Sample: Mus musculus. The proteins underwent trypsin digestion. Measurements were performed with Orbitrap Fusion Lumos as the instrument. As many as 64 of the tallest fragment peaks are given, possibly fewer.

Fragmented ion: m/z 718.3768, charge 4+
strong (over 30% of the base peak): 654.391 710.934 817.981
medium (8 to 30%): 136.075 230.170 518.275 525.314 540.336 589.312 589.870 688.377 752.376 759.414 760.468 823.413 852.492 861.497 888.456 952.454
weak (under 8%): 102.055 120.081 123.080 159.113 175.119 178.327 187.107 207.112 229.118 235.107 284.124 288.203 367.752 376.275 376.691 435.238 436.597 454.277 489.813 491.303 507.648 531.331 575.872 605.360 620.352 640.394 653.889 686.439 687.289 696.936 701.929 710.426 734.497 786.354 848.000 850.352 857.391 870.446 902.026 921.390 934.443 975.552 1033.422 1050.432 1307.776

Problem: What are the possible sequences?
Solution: (+229.16)-FK(+229.16)PFTVEIVDSVEAYAT(+79.97)M(+15.99)LR
Match probability: 99%

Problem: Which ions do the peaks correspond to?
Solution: y_1 175.119 | y_2 288.203 | y_3 435.238 | y_5 687.289 | y_6 850.352 | y_7 921.390 | y_8 1050.432 | b_2 734.497 | b_2 2+ 367.752 | b_4 2+ 489.813 | b_5 2+ 540.336 | b_6 2+ 589.870 | b_7 1307.776 | b_7 2+ 654.391 | b_8 2+ 710.934 | b_9 2+ 760.468 | b_10 2+ 817.981 | b_11 2+ 861.497 | b_13 2+ 975.552 | y_4-H3PO4 518.275 | y_5-H3PO4 589.312 | y_6-H3PO4 752.376 | y_6-CH4SO 786.354 | y_6-H3PO4 2+ 376.691 | y_7-H3PO4 823.413 | y_7-CH4SO 857.391 | y_8-H3PO4 952.454 | b_5-H2O 2+ 531.331 | b_8-H2O 2+ 701.929 | b_11-H2O 2+ 852.492 | b_12-H2O 2+ 902.026 | int(SV-CO) 159.113 | int(SV) 187.107 | int(AY-CO) 207.112 | int(VE) 229.118 | int(AY) 235.107 | imm E 102.055 | imm F 120.081 | imm Y 136.075 | intact tag 230.170

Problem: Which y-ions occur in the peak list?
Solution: y1, y2, y3, y5, y6, y7 and y8.